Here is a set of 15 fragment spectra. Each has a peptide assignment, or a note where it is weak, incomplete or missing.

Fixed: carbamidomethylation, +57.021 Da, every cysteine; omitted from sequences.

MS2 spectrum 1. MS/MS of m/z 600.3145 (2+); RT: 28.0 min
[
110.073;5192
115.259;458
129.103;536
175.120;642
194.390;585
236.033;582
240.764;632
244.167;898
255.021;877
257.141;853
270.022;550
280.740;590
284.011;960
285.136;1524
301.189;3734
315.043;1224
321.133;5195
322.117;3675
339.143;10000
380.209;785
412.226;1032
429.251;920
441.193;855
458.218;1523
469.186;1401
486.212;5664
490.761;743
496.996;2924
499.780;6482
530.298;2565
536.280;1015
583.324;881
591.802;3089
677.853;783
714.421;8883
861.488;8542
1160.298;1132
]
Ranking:
* SNHFIATQGPK [99%]
Explained peaks: 110.073 (Imm-H) | 129.103 (y1-H2O+) | 244.167 (y2+) | 257.141 (y5-NH3++) | 285.136 (int. HF) | 301.189 (y3+) | 321.133 (b3-H2O+) | 322.117 (b3-NH3+) | 339.143 (b3+) | 412.226 (y4-NH3+) | 429.251 (y4+) | 458.218 (a4+) | 469.186 (b4-NH3+) | 486.212 (b4+) | 499.780 (y9++) | 530.298 (y5+) | 583.324 (y6-H2O+) | 591.802 (prec-NH3++) | 714.421 (y7+) | 861.488 (y8+)

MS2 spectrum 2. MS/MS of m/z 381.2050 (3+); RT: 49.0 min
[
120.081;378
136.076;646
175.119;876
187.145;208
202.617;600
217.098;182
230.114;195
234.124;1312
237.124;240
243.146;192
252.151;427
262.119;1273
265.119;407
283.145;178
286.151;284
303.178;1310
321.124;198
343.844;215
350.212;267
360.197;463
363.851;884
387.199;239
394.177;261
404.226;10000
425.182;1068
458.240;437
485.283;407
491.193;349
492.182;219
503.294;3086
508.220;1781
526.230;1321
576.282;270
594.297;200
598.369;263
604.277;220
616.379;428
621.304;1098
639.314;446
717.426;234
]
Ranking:
* NFYTLVTQR [99%]
Explained peaks: 120.081 (Imm-F) | 136.076 (Imm-Y) | 175.119 (y1+) | 202.617 (y3++) | 230.114 (int. TQ) | 234.124 (a2+) | 237.124 (int. YT-CO) | 243.146 (y4-H2O++) | 252.151 (y4++) | 262.119 (b2+) | 265.119 (int. YT) | 286.151 (y2-NH3+) | 303.178 (y2+) | 350.212 (y6-H2O++) | 387.199 (y3-NH3+) | 404.226 (y3+) | 425.182 (b3+) | 485.283 (y4-H2O+) | 503.294 (y4+) | 508.220 (b4-H2O+) | 526.230 (b4+) | 598.369 (y5-H2O+) | 616.379 (y5+) | 621.304 (b5-H2O+) | 639.314 (b5+) | 717.426 (y6+)

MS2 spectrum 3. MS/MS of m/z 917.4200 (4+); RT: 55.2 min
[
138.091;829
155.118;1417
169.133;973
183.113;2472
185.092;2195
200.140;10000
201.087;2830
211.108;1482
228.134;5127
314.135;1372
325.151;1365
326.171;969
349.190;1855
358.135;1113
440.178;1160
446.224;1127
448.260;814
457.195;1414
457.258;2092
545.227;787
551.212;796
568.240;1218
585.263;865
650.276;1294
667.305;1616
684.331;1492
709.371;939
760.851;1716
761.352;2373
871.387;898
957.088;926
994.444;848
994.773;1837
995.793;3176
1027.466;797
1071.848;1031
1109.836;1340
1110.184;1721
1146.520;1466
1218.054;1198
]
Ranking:
* NLNDQVLFIDQGN[Deamidated]RPLFEDMTDSDCRDNAPR [25%]
* NLNDQVLFIDQGNRPLFEDMTDSDCRDNAPR at M+1 [15%]
* NLNDQVLFIDQ[Deamidated]GNRPLFEDMTDSDCRDNAPR [15%]
Explained peaks, taking the likeliest candidate: 200.140 (a2+) | 211.108 (b2-NH3+) | 228.134 (b2+) | 325.151 (b3-NH3+) | 358.135 (int. NDQ) | 440.178 (b4-NH3+) | 457.258 (y4+) | 568.240 (b5-NH3+) | 585.263 (b5+) | 667.305 (b6-NH3+) | 684.331 (b6+) | 871.387 (y7-NH3+)

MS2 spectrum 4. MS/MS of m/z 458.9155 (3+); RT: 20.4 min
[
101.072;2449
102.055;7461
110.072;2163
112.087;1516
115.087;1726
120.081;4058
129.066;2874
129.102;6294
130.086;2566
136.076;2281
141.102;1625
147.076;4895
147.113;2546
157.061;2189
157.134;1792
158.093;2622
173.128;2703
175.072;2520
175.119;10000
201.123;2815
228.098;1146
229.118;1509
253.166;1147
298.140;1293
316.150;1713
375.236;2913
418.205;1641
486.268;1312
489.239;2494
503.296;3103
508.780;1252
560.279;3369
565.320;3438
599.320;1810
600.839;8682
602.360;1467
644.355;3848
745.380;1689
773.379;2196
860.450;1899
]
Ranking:
* SSALREEVQSLR [99%]
Explained peaks: 101.072 (Imm-Q) | 102.055 (Imm-E) | 112.087 (Imm-R-NH3) | 147.076 (a2+) | 157.061 (b2-H2O+) | 158.093 (y1-NH3+) | 173.128 (int. SL-CO) | 175.072 (b2+) | 175.119 (y1+) | 201.123 (int. SL) | 228.098 (b3-H2O+) | 229.118 (int. EV) | 375.236 (y3+) | 486.268 (y4-NH3+) | 503.296 (y4+) | 508.780 (y8++) | 565.320 (y9++) | 600.839 (y10++) | 602.360 (y5+) | 644.355 (y11++) | 745.380 (a7+) | 773.379 (b7+) | 860.450 (y7+)

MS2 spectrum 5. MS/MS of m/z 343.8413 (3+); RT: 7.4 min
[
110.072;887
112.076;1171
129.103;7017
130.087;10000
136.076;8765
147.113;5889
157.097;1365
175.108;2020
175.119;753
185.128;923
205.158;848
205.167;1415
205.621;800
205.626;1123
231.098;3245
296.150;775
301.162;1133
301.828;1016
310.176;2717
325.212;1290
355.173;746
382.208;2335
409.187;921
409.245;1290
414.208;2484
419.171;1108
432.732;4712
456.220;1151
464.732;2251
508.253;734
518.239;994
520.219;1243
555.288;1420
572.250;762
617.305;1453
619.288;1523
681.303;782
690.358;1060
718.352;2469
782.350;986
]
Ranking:
* TTM[Oxidation]RDVYK [99%]
Explained peaks: 129.103 (y1-H2O+) | 130.087 (y1-NH3+) | 136.076 (Imm-Y) | 147.113 (y1+) | 175.108 (a2+) | 310.176 (y2+) | 382.208 (y6-CH4SO++) | 409.245 (y3+) | 414.208 (y6++) | 419.171 (int. M[Oxidation]RD) | 432.732 (y7-CH4SO++) | 456.220 (y7-NH3++) | 464.732 (y7++) | 518.239 (int. M[Oxidation]RDV) | 520.219 (int. TM[Oxidation]RD)

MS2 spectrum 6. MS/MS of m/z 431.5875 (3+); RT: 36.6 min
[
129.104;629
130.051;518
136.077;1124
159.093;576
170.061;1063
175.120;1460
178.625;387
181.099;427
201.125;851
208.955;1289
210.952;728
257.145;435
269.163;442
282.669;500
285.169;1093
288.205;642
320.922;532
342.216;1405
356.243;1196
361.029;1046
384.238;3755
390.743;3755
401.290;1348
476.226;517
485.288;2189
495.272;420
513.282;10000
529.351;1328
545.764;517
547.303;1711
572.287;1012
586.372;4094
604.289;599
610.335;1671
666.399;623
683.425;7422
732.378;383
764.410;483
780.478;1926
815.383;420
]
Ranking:
* RQVEPPGQLLR [99%]
Explained peaks: 175.120 (y1+) | 257.145 (b4++) | 285.169 (b2+) | 288.205 (y2+) | 342.216 (y6++) | 356.243 (a3+) | 384.238 (b3+) | 390.743 (y7++) | 401.290 (y3+) | 485.288 (a4+) | 495.272 (b4-H2O+) | 513.282 (b4+) | 529.351 (y4+) | 586.372 (y5+) | 610.335 (b5+) | 666.399 (y6-NH3+) | 683.425 (y6+) | 764.410 (b7+) | 780.478 (y7+)

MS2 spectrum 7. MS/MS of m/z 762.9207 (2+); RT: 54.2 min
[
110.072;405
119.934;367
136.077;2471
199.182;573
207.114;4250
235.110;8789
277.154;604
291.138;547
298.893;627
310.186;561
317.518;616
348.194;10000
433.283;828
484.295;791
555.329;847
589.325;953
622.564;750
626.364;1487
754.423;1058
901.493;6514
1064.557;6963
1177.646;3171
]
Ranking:
* AYLIYFQAASHLK [99%]
Explained peaks: 110.072 (Imm-H) | 136.077 (Imm-Y) | 207.114 (a2+) | 235.110 (b2+) | 348.194 (b3+) | 484.295 (y4+) | 555.329 (y5+) | 589.325 (y10++) | 626.364 (y6+) | 754.423 (y7+) | 901.493 (y8+) | 1064.557 (y9+) | 1177.646 (y10+)

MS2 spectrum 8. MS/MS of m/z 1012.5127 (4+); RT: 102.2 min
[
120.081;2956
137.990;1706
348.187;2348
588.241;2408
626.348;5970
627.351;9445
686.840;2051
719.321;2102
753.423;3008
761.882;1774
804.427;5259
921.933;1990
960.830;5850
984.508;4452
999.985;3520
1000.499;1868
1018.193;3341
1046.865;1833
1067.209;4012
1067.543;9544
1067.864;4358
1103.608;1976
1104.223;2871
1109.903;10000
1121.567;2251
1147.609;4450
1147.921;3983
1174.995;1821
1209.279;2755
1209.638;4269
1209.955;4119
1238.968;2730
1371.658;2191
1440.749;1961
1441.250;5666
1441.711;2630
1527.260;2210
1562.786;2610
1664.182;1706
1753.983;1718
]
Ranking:
* EGFSGQIQFTAPLSDKVELGVIGDSVHMEGLPGSSTSIR at M+1 [85%]
Explained peaks: 120.081 (Imm-F) | 588.241 (b6-H2O+) | 804.427 (y8+) | 960.830 (y28+++) | 984.508 (y29+++) | 999.985 (y20++) | 1018.193 (y30+++) | 1067.209 (y31+++) | 1067.543 (y31+++ M+1) | 1109.903 (y32+++) | 1147.609 (y33+++) | 1209.279 (y35+++) | 1371.658 (y13+) | 1440.749 (y28++) | 1441.250 (y28++ M+1)

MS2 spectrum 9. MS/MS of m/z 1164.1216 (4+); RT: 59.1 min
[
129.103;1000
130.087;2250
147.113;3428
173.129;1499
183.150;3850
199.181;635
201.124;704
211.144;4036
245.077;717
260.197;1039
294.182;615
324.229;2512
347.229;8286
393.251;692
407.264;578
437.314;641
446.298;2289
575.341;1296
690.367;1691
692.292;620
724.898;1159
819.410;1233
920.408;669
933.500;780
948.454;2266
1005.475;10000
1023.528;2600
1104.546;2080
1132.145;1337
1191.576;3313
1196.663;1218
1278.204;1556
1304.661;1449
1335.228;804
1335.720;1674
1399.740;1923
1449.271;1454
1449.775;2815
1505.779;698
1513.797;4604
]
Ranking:
* RQFIYSLDLAQLFIWVLREYNEVEPIILSVGEEDEVSIK [99%]
Explained peaks: 129.103 (y1-H2O+) | 130.087 (y1-NH3+) | 147.113 (y1+) | 173.129 (int. SL-CO) | 183.150 (int. PI-CO) | 201.124 (int. SL) | 211.144 (int. PI) | 245.077 (int. ED) | 260.197 (y2+) | 324.229 (int. PII) | 347.229 (y3+) | 437.314 (int. PIIL) | 446.298 (y4+) | 575.341 (y5+) | 690.367 (y6+) | 724.898 (b12++) | 819.410 (y7+) | 933.500 (b22+++) | 948.454 (y8+) | 1005.475 (y9+) | 1023.528 (b8+) | 1104.546 (y10+) | 1132.145 (b18++) | 1191.576 (y11+) | 1196.663 (b19++) | 1278.204 (b20++) | 1304.661 (y12+) | 1335.228 (b21++) | 1335.720 (b21++ M+1) | 1399.740 (b22++) | 1449.271 (b23++) | 1449.775 (b23++ M+1) | 1513.797 (b24++)

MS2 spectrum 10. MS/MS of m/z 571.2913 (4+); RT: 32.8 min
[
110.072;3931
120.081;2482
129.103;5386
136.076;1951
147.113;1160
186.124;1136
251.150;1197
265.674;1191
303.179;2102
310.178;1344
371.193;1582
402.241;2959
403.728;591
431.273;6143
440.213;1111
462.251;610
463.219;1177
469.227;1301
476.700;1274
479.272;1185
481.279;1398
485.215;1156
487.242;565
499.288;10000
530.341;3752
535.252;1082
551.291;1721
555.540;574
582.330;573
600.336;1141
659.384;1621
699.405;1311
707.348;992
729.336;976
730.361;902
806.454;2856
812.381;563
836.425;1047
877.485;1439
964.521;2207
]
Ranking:
* KNVHM[Oxidation]NDNVLHSAFEVGARK [99%]
Explained peaks: 110.072 (Imm-H) | 120.081 (Imm-F) | 129.103 (y1-H2O+) | 147.113 (y1+) | 251.150 (int. LH) | 265.674 (y5++) | 403.728 (y7++) | 431.273 (y4+) | 440.213 (b11+++) | 462.251 (b4-NH3+) | 469.227 (b12+++) | 476.700 (b8-NH3++) | 479.272 (b4+) | 485.215 (b8++) | 530.341 (y5+) | 551.291 (y10++) | 659.384 (y6+) | 806.454 (y7+) | 812.381 (b14++) | 877.485 (y8+) | 964.521 (y9+)

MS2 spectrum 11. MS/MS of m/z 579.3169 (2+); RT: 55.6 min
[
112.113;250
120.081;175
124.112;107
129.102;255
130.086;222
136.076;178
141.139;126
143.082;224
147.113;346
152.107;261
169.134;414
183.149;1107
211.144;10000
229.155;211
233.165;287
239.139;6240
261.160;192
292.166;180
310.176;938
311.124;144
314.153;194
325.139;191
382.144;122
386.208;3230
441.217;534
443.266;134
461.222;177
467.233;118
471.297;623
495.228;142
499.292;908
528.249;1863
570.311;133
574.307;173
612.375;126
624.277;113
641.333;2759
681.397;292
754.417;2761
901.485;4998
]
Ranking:
* [Acetyl]-TIFIISMYK [99%]
Explained peaks: 120.081 (Imm-F) | 129.102 (y1-H2O+) | 130.086 (y1-NH3+) | 136.076 (Imm-Y) | 147.113 (y1+) | 229.155 (a2+) | 233.165 (int. IF-CO) | 239.139 (b2-H2O+) | 261.160 (int. IF) | 292.166 (y2-H2O+) | 310.176 (y2+) | 382.144 (int. SMY) | 386.208 (b3-H2O+) | 441.217 (y3+) | 495.228 (int. ISMY) | 499.292 (b4-H2O+) | 528.249 (y4+) | 570.311 (prec-H2O++) | 612.375 (b5-H2O+) | 641.333 (y5+) | 754.417 (y6+) | 901.485 (y7+)

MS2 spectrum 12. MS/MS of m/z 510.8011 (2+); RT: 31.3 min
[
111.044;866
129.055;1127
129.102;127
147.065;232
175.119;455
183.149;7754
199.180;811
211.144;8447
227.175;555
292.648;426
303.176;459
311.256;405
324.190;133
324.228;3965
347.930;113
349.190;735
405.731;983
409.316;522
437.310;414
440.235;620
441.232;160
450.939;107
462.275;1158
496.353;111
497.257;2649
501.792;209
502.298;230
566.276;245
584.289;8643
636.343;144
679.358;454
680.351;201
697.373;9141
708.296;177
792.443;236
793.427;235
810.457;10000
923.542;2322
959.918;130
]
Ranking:
* PLLLSGHGAR [99%]
Explained peaks: 175.119 (y1+) | 183.149 (a2+) | 199.180 (int. LL-CO) | 211.144 (b2+) | 227.175 (int. LL) | 292.648 (y6++) | 303.176 (y3+) | 324.228 (b3+) | 349.190 (y7++) | 405.731 (y8++) | 409.316 (a4+) | 437.310 (b4+) | 440.235 (y4+) | 462.275 (y9++) | 497.257 (y5+) | 501.792 (prec-H2O++) | 502.298 (prec-H2O++ M+1) | 566.276 (y6-H2O+) | 584.289 (y6+) | 679.358 (y7-H2O+) | 680.351 (y7-NH3+) | 697.373 (y7+) | 792.443 (y8-H2O+) | 793.427 (y8-NH3+) | 810.457 (y8+) | 923.542 (y9+)

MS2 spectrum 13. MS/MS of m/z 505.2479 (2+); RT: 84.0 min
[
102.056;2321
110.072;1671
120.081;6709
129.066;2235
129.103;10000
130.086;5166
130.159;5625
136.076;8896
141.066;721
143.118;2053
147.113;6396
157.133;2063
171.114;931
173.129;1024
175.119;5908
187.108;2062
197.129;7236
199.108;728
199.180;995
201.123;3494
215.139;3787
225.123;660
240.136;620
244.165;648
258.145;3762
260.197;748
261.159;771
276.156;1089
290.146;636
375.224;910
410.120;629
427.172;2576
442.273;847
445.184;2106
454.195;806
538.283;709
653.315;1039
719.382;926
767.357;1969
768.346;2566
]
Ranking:
* QIN[Deamidated]DYVEK [55%]
* Q[Deamidated]INDYVEK [30%]
* QINDYVEK at M+1 [10%]
Explained peaks, taking the likeliest candidate: 102.056 (Imm-E) | 129.103 (y1-H2O+) | 130.086 (y1-NH3+) | 136.076 (Imm-Y) | 147.113 (y1+) | 225.123 (b2-NH3+) | 258.145 (y2-H2O+) | 276.156 (y2+) | 375.224 (y3+) | 454.195 (b4-H2O+) | 538.283 (y4+) | 653.315 (y5+) | 768.346 (y6+)

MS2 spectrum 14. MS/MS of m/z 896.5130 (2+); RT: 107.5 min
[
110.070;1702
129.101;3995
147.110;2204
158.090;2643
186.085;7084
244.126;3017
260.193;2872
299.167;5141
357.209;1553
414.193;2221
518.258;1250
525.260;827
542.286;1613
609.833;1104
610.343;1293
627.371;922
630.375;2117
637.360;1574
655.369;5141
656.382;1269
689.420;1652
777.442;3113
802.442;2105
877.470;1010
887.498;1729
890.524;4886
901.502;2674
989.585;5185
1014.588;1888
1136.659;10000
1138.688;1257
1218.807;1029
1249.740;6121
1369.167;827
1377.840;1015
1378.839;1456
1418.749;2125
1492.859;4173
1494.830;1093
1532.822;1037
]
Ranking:
* NAIDKLFVLFGAEILK at M+1 [90%]
Explained peaks: 129.101 (y1-H2O+) | 147.110 (y1+) | 158.090 (a2+) | 186.085 (b2+) | 244.126 (int. DK) | 260.193 (y2+) | 299.167 (b3+) | 357.209 (int. IDK) | 414.193 (b4+) | 525.260 (b5-NH3+) | 542.286 (b5+) | 627.371 (a6+) | 630.375 (y6+) | 637.360 (b6-H2O+) | 655.369 (b6+) | 689.420 (y12++) | 777.442 (y7+) | 802.442 (b7+) | 887.498 (prec-NH3++) | 890.524 (y8+) | 901.502 (b8+) | 989.585 (y9+) | 1014.588 (b9+) | 1136.659 (y10+) | 1249.740 (y11+) | 1377.840 (y12+) | 1378.839 (y12+ M+1) | 1418.749 (b13+) | 1492.859 (y13+)

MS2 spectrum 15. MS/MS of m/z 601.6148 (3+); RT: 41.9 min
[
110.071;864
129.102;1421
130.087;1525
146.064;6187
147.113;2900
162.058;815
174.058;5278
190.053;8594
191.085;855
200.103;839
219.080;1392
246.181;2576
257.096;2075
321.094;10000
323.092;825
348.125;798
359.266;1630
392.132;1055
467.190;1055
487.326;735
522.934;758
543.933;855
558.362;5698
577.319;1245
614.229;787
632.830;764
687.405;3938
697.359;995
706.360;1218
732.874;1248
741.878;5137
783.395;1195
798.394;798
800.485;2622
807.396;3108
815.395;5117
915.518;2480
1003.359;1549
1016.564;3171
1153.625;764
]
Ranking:
* [Acetyl]-M[Oxidation]MAEEHTDLEAQIVK [65%]
* [Acetyl]-MM[Oxidation]AEEHTDLEAQIVK [35%]
Explained peaks, taking the likeliest candidate: 110.071 (Imm-H) | 129.102 (y1-H2O+) | 130.087 (y1-NH3+) | 147.113 (y1+) | 162.058 (a1+) | 190.053 (b1+) | 200.103 (int. AQ) | 246.181 (y2+) | 257.096 (b2-CH4SO+) | 321.094 (b2+) | 359.266 (y3+) | 392.132 (b3+) | 467.190 (int. AEEH) | 487.326 (y4+) | 558.362 (y5+) | 577.319 (y10++) | 632.830 (y11-H2O++) | 687.405 (y6+) | 697.359 (y12-H2O++) | 706.360 (y12++) | 732.874 (y13-H2O++) | 741.878 (y13++) | 798.394 (y14-H2O++) | 800.485 (y7+) | 807.396 (y14++) | 915.518 (y8+) | 1003.359 (b8+) | 1016.564 (y9+) | 1153.625 (y10+)

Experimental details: Origin (species): Homo sapiens. Digestion: trypsin. Fragmentation = HCD.